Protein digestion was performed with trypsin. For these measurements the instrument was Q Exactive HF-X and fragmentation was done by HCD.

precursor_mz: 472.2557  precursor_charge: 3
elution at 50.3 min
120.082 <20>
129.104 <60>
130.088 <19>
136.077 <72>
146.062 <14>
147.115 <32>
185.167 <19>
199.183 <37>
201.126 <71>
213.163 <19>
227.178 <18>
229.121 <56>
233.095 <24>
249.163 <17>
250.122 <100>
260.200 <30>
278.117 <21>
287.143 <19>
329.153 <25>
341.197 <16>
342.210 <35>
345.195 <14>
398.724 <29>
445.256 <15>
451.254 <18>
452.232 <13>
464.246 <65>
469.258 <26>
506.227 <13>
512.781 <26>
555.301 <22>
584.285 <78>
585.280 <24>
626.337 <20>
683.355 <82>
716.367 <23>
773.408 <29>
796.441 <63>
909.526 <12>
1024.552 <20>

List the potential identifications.
NYIDILVDQGHK
Confidence: high, 99%

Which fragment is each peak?
ion	m/z
y1-H2O	129.10
y1-NH3	130.09
imm(Y)	136.08
y1	147.12
internal LV-CO	185.17
internal IL-CO	199.18
internal ID-CO	201.13
internal LV	213.16
internal IL	227.18
internal ID	229.12
a2	250.12
b2	278.12
y3	341.20
y7 2+	398.72
y4-NH3	452.23
y4	469.26
b4	506.23
y9 2+	512.78
y5	584.29
y6	683.36
y7	796.44
y8	909.53
y9	1024.55

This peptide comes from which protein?
DNA mismatch repair protein MutS (mutS, A0ABS7V3E0, Leuconostoc gelidum), residues 74 to 85 (shared; other genes: 1).

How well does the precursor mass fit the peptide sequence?
Against the calculated m/z of 472.2490, the error is +14.1 ppm.